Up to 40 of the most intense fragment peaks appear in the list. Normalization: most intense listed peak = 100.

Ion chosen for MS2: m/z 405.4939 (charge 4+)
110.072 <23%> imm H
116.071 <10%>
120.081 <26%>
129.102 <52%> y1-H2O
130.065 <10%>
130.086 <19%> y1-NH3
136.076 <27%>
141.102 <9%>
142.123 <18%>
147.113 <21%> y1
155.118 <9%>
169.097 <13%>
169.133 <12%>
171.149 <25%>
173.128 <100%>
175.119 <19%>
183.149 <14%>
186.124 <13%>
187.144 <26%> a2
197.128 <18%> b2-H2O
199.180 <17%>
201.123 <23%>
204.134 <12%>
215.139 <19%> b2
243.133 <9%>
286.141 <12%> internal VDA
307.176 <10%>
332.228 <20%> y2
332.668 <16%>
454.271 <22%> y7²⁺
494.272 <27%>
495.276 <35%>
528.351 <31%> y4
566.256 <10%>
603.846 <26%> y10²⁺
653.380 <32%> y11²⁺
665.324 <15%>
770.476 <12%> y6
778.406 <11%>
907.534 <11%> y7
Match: ITVVDALHEIPVK(cam)K
Confidence: 75%

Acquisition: Source organism: Homo sapiens. Conditions of this sample: strain: LN308 glioblastoma cell line; material: conditioned medium (secretome); medium: serum-free DMEM; extract: ethanol-precipitated proteins, tryptic digest. Enzymatic digestion was performed using trypsin. The instrument in this experiment was Q Exactive; ions were fragmented by HCD.